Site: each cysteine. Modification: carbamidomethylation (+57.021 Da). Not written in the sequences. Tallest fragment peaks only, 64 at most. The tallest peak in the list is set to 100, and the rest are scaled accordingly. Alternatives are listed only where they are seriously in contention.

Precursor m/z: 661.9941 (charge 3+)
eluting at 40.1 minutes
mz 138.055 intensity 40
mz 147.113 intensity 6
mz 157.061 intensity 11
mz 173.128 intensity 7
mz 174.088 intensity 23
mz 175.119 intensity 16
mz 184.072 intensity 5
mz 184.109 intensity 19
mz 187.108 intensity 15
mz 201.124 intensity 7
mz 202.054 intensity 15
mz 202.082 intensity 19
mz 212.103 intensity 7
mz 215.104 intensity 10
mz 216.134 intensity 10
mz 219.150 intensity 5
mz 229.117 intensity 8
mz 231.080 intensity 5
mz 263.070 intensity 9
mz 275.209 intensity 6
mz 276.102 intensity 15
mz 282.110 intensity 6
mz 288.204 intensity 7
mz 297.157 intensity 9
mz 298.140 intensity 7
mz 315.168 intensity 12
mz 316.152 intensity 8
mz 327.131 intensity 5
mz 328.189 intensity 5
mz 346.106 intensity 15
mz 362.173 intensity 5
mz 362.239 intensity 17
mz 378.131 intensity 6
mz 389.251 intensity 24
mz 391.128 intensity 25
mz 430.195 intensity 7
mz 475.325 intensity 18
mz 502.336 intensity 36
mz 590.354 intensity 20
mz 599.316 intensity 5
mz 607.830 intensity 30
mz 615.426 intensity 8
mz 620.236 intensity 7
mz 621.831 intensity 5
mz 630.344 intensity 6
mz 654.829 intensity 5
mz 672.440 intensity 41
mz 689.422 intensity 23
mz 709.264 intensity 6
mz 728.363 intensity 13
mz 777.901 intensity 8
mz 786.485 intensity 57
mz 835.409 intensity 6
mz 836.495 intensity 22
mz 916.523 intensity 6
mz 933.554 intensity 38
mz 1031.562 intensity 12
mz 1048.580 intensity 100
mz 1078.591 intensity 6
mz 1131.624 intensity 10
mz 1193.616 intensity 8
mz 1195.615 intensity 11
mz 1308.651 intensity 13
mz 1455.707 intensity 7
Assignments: 147.113 (y1); 174.088 (a2); 184.072 (b2-H2O); 202.082 (b2); 275.209 (y2); 297.157 (b3-H2O); 298.140 (b3-NH3); 315.168 (b3); 316.152 (internal SLD); 328.189 (internal LDV); 362.173 (internal DVF); 362.239 (y3); 378.131 (internal FDD); 430.195 (b4); 475.325 (y4); 590.354 (y5); 654.829 (y11^2+); 689.422 (y6); 728.363 (y12^2+); 777.901 (y13^2+); 835.409 (y14^2+); 836.495 (y7); 1078.591 (y9); 1193.616 (y10); 1308.651 (y11); 1455.707 (y12)
Call: NSLDVFDDNQFVDISKK
Estimated probability: 99%
PTMs: none
Molecular formula: C87H134N22O31
Monoisotopic mass: 1982.9585 Da
Mass error: +1.0 ppm
Bond coverage: 14 of 16
Measured neutral mass: 1982.960 Da

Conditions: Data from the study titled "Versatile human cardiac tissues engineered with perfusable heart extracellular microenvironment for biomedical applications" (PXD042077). The origin of the sample is Sus scrofa domesticus. Decellularized porcine heart extracellular matrix (HEM) hydrogel, used as a scaffold for engineered human cardiac tissues, was profiled by bottom-up proteomics. The design tests reproducibility across production batches from one donor (A#1–A#3) and across different donor hearts (A, B, C). Sample conditions: material: decellularized heart extracellular matrix hydrogel. Cleaved with trypsin. Which instrument and fragmentation? Q Exactive HF and HCD.